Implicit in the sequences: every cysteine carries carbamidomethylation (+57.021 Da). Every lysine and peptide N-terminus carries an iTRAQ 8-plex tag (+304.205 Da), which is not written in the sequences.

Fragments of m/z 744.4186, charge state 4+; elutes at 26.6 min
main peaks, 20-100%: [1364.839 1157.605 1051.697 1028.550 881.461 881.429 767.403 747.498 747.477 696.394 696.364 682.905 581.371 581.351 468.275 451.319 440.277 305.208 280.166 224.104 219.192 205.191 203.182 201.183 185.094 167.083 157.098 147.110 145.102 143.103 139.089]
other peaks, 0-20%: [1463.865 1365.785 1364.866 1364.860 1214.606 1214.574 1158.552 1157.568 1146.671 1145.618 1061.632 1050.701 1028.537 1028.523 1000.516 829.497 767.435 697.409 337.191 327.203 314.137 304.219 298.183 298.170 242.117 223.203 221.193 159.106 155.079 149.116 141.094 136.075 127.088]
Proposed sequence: YIDANFEGPSLVPTDPAKK (confidence 0.99)
Intensity explained: 35% | Cleavages seen: 11 of 18 | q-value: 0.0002 | Precursor neutral mass: 2973.645 Da | Residues whose order the peaks leave open: P9-V12, P13-D15, P16-K18
Fragment ions: b5+ at 881.461; b1+ at 468.275; b3+ at 696.394; y4+ at 1051.697; y1+ at 451.319; y7+ at 1364.839; a1+ at 440.277; b2+ at 581.351; b4+ at 767.435; b7+ at 1157.568; b8+ at 1214.606; internal-PTD at 314.137; immonium Y at 136.075; b6+ at 1028.537

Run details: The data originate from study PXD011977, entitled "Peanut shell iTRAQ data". The analysed material came from Arachis hypogaea. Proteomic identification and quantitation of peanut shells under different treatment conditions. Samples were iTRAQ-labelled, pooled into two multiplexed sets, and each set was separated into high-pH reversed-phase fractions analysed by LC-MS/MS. iTRAQ-labelled peptides pooled, fractionated by high-pH (pH 9.8) reversed-phase HPLC on a Prominence system, fractions analysed on a TripleTOF 5600. Protease for the digest: trypsin. Measurements were performed with TripleTOF 5600 as the instrument.